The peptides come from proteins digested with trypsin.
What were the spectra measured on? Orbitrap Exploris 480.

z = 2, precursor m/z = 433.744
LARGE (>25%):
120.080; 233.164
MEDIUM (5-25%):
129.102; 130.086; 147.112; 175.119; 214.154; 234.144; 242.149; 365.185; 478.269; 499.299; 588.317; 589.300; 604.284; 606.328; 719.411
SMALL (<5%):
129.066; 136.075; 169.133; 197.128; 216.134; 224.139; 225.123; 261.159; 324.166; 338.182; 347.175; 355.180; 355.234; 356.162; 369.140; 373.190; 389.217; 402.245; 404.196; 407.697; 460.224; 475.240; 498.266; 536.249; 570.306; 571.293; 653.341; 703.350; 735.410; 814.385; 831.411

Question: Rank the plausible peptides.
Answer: FIQLMSK (confidence 0.99)

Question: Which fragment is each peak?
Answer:
120.080,imm(F)
233.164,a2
234.144,y2
129.102,y1-H2O
589.300,y5-NH3
242.149,internal IQ
365.185,y3
147.112,y1
606.328,y5
478.269,y4
588.317,y5-H2O
214.154,internal IQ-CO
130.086,y1-NH3
719.411,y6
373.190,internal QLM
216.134,y2-H2O
355.234,internal IQL
261.159,b2
703.350,b6-NH3
460.224,internal QLMS
389.217,b3
347.175,y3-H2O

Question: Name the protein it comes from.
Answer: 17S U2 SnRNP complex component HTATSF1 (HTATSF1, O43719, Homo sapiens), residues 149 to 155 (other genes whose proteins hold it: 3).

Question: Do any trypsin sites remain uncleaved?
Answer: No site was missed.